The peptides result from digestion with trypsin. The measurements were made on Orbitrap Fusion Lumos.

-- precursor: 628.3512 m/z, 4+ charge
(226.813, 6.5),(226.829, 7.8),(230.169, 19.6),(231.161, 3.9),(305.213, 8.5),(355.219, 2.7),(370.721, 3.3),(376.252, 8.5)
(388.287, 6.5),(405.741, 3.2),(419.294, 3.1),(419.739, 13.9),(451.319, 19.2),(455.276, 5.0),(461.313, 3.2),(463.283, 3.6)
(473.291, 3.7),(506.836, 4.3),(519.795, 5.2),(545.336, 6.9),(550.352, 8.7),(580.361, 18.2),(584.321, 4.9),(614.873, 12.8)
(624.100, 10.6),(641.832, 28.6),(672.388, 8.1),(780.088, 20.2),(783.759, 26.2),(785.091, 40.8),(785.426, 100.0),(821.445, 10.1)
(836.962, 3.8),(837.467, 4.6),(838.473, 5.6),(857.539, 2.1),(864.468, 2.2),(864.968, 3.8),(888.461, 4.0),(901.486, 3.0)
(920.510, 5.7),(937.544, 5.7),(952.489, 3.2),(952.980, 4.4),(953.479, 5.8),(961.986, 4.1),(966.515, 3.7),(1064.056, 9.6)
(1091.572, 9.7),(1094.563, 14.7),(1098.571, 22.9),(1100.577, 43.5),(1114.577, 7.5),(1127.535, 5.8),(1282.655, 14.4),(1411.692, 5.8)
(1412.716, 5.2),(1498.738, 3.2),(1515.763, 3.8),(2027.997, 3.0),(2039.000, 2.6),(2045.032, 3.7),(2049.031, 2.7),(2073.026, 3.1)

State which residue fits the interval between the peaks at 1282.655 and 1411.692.
With a residue mass of 129.043, glutamate (E) matches the gap of 129.037.

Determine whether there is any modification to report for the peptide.
Yes. On the peptide: a TMTpro tag on the N-terminus, a TMTpro tag on K11 and a TMTpro tag on K13.

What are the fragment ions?
451.319 y1 +K[TMTpro], 580.361 y2 +E, 506.836 y3^2 +K[TMTpro], 550.352 y4^2 +S, 614.873 y5^2 +E, 672.388 y6^2 +D, 836.962 y9^2 +VTE, 901.486 y10^2 +E, 461.313 b1 +[TMTpro]-R, 231.161 b1^2, 355.219 b3^2 +TF, 838.473 b4 +E, 419.739 b4^2, 937.544 b5 +V, 519.795 b6^2 +T, 584.321 b7^2 +E, 1282.655 b8 +D, 641.832 b8^2, 1411.692 b9 +E, 1498.738 b10 +S, 966.515 y11-NH3^2, 545.336 b2-NH3, 821.445 b4-NH3, 920.510 b5-NH3, 624.100 p-NH3^4, 837.467 p^3, 305.213 whole tag

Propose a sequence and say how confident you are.
[TMTpro]-RTFEVTEDESK[TMTpro]EK[TMTpro], probability 99%